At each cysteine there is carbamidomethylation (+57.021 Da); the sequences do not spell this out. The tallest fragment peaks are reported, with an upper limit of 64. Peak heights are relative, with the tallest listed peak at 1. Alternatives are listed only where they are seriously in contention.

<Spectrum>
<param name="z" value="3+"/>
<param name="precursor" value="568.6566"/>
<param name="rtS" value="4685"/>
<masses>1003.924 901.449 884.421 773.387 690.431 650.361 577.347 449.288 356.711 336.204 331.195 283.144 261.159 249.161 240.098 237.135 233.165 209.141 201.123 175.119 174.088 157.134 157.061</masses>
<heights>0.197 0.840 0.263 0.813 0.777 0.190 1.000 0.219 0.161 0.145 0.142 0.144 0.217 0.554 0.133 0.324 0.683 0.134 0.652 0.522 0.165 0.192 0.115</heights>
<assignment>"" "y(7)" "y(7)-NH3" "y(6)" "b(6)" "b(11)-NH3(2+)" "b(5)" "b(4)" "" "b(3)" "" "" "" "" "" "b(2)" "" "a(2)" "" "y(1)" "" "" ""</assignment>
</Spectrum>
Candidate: HVVLQLLQQEQNVR [0.99]
Modified residues: none | Elemental formula: C74H126N24O22 | Calculated mass: 1702.9479 Da | Explained intensity: 61% | Bonds covered: 8 of 13 | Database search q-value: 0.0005 | Protein match: NAD(P)-binding domain-containing protein (THAPSDRAFT_269557, B8LBQ0)

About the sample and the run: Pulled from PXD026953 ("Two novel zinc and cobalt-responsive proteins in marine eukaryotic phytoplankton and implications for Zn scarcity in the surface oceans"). Log-phase biomass pooled from duplicate cultures; SDS/HEPES lysis, DTT/iodoacetamide, magnetic bead (SP3-like) cleanup, overnight trypsin digestion; reverse-phase LC-MS/MS on a Q Exactive, technical triplicate injections, spectral counting. Sample details: organism: Thalassiosira pseudonana; strain: CCMP1335; material: whole cells; treatment: cobalt added (no zinc); time: log phase; medium: EDTA-buffered trace metal seawater medium. Peptides were produced with trypsin as the protease. Analysis was carried out on Q Exactive.